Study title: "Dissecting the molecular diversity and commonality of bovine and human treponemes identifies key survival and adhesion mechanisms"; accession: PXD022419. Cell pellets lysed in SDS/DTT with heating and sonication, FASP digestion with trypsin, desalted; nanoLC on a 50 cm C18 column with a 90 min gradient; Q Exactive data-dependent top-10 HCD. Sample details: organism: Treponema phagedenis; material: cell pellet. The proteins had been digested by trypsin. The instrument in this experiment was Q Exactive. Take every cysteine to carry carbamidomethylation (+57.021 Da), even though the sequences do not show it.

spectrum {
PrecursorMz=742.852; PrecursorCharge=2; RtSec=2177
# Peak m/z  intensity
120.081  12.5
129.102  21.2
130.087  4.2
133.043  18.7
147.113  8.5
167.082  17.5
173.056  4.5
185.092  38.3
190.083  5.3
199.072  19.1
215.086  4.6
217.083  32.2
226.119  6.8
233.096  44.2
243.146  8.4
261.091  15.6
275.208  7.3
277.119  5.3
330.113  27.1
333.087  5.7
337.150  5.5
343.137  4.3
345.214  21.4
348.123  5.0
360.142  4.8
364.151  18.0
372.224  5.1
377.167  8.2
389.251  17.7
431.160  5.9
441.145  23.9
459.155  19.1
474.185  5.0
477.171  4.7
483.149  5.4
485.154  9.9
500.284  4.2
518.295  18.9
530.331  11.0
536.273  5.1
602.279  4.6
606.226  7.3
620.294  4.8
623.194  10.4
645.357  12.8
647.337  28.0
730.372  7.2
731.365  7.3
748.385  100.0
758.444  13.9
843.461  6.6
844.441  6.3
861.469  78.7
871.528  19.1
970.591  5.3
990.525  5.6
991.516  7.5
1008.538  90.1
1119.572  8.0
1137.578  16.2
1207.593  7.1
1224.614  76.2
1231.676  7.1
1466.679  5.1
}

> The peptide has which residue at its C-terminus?
The residue is lysine (K).

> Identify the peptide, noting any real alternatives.
EMSEFLTEENKK (99%)

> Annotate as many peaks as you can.
y1 147.113, y2 275.208, y3 389.251, y4 518.295, y5 647.337, y6 748.385, y7 861.469, y8 1008.538, y9 1137.578, y10 1224.614, b2 261.091, b3 348.123, b4 477.171, y1-H2O 129.102, y1-NH3 130.087, y3-NH3 372.224, y4-H2O 500.284, y6-H2O 730.372, y6-NH3 731.365, y7-H2O 843.461, y7-NH3 844.441, y8-H2O 990.525, y8-NH3 991.516, y9-H2O 1119.572, y10-NH3 1207.593, b3-H2O 330.113, b4-H2O 459.155, b5-H2O 606.226, a2 233.096, SE-H2O internal 199.072, SE internal 217.083, NK internal 243.146, EF internal 277.119, TEE internal 360.142, SEF internal 364.151, TEEN internal 474.185, imm F 120.081
Probably co-isolated: DGCSEGACGTCTVLIDGKPTK, charge 3, m/z 742.67; its peaks: b2 173.056, b3 333.087, y3 345.214, y5 530.331, y6 645.357, y7 758.444, y8 871.528, y9 970.591, y11 1231.676